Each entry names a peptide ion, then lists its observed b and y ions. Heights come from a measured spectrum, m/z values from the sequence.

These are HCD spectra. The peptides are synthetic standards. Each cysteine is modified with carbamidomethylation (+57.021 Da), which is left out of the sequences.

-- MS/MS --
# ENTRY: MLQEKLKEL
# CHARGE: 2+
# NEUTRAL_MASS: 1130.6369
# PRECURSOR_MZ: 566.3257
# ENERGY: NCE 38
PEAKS
pico 132.102 intens. 56 (y1)
pico 245.132 intens. 71 (b2)
pico 373.190 intens. 42 (b3)
pico 389.239 intens. 100 (y3)
pico 436.257 intens. 16 (b7++)
pico 500.806 intens. 20 (y8++)
pico 502.233 intens. 24 (b4)
pico 502.324 intens. 24 (y4)
pico 630.419 intens. 64 (y5)
pico 743.412 intens. 45 (b6)
pico 759.461 intens. 64 (y6)
pico 871.507 intens. 30 (b7)
pico 887.520 intens. 64 (y7)
pico 1000.604 intens. 28 (y8)

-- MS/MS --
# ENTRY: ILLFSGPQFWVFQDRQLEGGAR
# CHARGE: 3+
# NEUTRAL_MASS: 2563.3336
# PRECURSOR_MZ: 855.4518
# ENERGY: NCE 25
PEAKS
pico 175.119 intens. 1 (y1)
pico 227.175 intens. 49 (b2)
pico 340.259 intens. 20 (b3)
pico 360.199 intens. 3 (y4)
pico 443.746 intens. 1 (y8++)
pico 487.328 intens. 3 (b4)
pico 489.242 intens. 1 (y5)
pico 501.260 intens. 1 (y9++)
pico 565.289 intens. 2 (y10++)
pico 574.360 intens. 2 (b5)
pico 602.326 intens. 1 (y6)
pico 631.381 intens. 2 (b6)
pico 638.823 intens. 4 (y11++)
pico 688.357 intens. 3 (y12++)
pico 730.384 intens. 1 (y7)
pico 781.397 intens. 8 (y13++)
pico 854.931 intens. 7 (y14++)
pico 856.493 intens. 1 (b8)
pico 886.485 intens. 3 (y8)
pico 918.961 intens. 2 (y15++)
pico 967.487 intens. 34 (y16++)
pico 995.998 intens. 56 (y17++)
pico 1039.514 intens. 100 (y18++)
pico 1113.048 intens. 82 (y19++)
pico 1169.590 intens. 62 (y20++)
pico 1226.132 intens. 5 (y21++)
pico 1288.709 intens. 1 (b11)

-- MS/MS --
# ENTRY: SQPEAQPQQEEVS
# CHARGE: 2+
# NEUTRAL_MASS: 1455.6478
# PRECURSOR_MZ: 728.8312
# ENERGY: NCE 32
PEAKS
pico 106.050 intens. 6 (y1)
pico 205.118 intens. 35 (y2)
pico 216.098 intens. 100 (b2)
pico 313.151 intens. 4 (b3)
pico 334.161 intens. 4 (y3)
pico 442.193 intens. 14 (b4)
pico 463.203 intens. 2 (y4)
pico 513.230 intens. 35 (b5)
pico 591.262 intens. 13 (y5)
pico 641.289 intens. 64 (b6)
pico 738.342 intens. 4 (b7)
pico 816.373 intens. 99 (y7)
pico 866.400 intens. 11 (b8)
pico 944.432 intens. 3 (y8)
pico 994.459 intens. 8 (b9)
pico 1123.501 intens. 8 (b10)
pico 1241.564 intens. 6 (y11)
pico 1252.544 intens. 18 (b11)

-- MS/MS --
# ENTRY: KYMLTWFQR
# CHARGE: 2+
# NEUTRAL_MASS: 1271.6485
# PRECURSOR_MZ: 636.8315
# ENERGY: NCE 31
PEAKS
pico 175.119 intens. 9 (y1)
pico 292.166 intens. 12 (b2)
pico 303.178 intens. 3 (y2)
pico 423.206 intens. 9 (b3)
pico 450.246 intens. 8 (y3)
pico 536.290 intens. 6 (b4)
pico 636.325 intens. 43 (y4)
pico 637.338 intens. 60 (b5)
pico 737.373 intens. 45 (y5)
pico 823.417 intens. 2 (b6)
pico 850.457 intens. 47 (y6)
pico 970.486 intens. 2 (b7)
pico 981.497 intens. 100 (y7)
pico 1098.544 intens. 2 (b8)
pico 1144.561 intens. 69 (y8)